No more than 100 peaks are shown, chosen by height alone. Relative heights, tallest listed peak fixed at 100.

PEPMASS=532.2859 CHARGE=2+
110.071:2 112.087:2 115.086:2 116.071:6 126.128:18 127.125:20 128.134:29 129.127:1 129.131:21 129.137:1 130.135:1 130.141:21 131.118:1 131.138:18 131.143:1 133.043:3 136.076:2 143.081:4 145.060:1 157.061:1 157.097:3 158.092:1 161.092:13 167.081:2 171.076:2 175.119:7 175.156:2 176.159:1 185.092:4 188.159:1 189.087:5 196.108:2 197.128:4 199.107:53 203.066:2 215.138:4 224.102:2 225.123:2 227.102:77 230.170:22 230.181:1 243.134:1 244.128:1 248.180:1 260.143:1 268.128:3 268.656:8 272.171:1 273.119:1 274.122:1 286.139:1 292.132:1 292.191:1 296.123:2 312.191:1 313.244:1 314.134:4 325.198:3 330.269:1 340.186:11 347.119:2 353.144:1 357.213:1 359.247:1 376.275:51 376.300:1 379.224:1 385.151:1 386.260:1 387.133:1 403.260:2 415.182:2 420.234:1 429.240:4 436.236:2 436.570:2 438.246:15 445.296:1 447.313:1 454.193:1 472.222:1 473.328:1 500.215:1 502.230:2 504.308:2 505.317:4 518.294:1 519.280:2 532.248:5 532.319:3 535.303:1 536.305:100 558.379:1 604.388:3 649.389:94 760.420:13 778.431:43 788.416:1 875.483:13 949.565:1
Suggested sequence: TSPELC[+57.0215]K[+229.1629]
ID confidence: secure
Also possible: -
Mods: carbamidomethylation on C6 and a TMT 6/10/11-plex tag on K7 | Monoisotopic mass: 1062.5582 Da | Error: -0.9 ppm
Fragment annotation: 126.128 [reporter ion] | 127.125 [reporter ion] | 128.134 [reporter ion] | 129.127 [reporter ion] | 129.131 [reporter ion] | 129.137 [reporter ion] | 130.135 [reporter ion] | 130.141 [reporter ion] | 131.138 [reporter ion] | 131.143 [reporter ion] | 133.043 [immonium C(cam)] | 157.097 [int SP-CO] | 161.092 [a(2)] | 167.081 [int SP-H2O] | 171.076 [b(2)-H2O] | 185.092 [int SP] | 189.087 [b(2)] | 199.107 [int PE-CO] | 215.138 [int EL-CO] | 225.123 [int EL-H2O] | 227.102 [int PE] | 230.170 [cleaved tag] | 243.134 [int EL] | 268.128 [b(3)-H2O] | 274.122 [int LC[+57.0215]] | 286.139 [b(3)] | 296.123 [int SPE-H2O] | 314.134 [int SPE] | 340.186 [int PEL] | 359.247 [y(1)-NH3] | 376.275 [y(1)] | 415.182 [b(4)] | 429.240 [y(5)-H2O²⁺] | 438.246 [y(5)²⁺] | 500.215 [int PELC[+57.0215]] | 518.294 [y(2)-H2O] | 519.280 [y(2)-NH3] | 536.305 [y(2)] | 649.389 [y(3)] | 760.420 [y(4)-H2O] | 778.431 [y(4)] | 875.483 [y(5)]

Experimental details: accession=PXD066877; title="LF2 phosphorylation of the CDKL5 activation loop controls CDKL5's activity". Taxon: Chlamydomonas reinhardtii. The sample: method: TMT 6-plex, Q Exactive Plus. Enzyme: trypsin. Fragmentation technique: HCD.